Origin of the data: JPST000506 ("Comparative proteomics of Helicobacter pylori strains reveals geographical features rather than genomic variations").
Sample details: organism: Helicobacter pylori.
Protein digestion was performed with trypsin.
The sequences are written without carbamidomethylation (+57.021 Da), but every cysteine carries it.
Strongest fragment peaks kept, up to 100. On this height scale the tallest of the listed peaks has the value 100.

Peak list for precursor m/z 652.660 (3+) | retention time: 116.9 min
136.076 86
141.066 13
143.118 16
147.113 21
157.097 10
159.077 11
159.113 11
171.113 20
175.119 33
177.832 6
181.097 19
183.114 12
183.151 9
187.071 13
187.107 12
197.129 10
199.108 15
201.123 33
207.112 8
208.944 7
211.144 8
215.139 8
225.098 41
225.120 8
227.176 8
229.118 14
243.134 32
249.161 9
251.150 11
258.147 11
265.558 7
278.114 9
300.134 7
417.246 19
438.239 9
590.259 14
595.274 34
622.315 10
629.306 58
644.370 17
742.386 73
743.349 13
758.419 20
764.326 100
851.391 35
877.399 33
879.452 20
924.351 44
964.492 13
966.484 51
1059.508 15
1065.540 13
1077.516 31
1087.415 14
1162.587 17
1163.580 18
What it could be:
  RAYEEDILSHIYQYR [99%]
Mods: none | Chemical formula: C88H130N24O27 | Monoisotopic mass: 1954.9537 Da | Matched intensity: 51% | Cleavages seen: 7 of 14 | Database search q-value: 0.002 | Order not fixed by the main ion series: R1-D6, Y12-Y14
Identified fragments: 136.08 -> immonium Y, 175.12 -> y1, 183.11 -> int LS-H2O, 201.12 -> int LS, 225.10 -> int SH, 227.18 -> int IL, 229.12 -> int DI, 251.15 -> int HI, 629.31 -> y4, 742.39 -> y5, 764.33 -> b6, 877.40 -> b7, 879.45 -> y6, 966.48 -> y7, 1059.51 -> b9-H2O, 1077.52 -> b9